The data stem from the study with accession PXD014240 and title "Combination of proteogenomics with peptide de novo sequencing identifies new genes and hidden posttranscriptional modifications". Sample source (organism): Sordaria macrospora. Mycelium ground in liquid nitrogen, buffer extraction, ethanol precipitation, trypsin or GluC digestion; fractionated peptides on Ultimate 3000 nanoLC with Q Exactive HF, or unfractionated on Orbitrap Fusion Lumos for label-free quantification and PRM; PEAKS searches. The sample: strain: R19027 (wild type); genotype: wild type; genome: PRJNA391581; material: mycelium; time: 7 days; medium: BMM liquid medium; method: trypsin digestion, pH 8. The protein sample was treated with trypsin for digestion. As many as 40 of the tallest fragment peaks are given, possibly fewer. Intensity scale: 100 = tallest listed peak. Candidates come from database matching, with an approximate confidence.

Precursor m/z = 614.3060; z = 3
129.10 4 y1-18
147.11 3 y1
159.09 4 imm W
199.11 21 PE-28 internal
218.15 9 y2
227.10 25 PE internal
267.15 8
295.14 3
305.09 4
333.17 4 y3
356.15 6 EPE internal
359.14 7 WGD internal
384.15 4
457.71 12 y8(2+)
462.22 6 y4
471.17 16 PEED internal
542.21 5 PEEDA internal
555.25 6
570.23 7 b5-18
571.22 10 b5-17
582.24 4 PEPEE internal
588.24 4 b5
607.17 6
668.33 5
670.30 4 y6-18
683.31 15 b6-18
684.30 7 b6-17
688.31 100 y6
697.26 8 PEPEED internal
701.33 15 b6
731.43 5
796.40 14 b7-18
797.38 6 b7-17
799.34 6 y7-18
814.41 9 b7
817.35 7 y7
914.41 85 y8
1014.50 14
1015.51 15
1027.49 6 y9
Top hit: QTWGDLLLPEPEEDAK, 0.99
Calculated monoisotopic mass: 1839.8891 Da
Error: +3.9 ppm
Precursor neutral mass: 1839.896 Da
Residues the ladder does not order: Q1-D5, P11-E12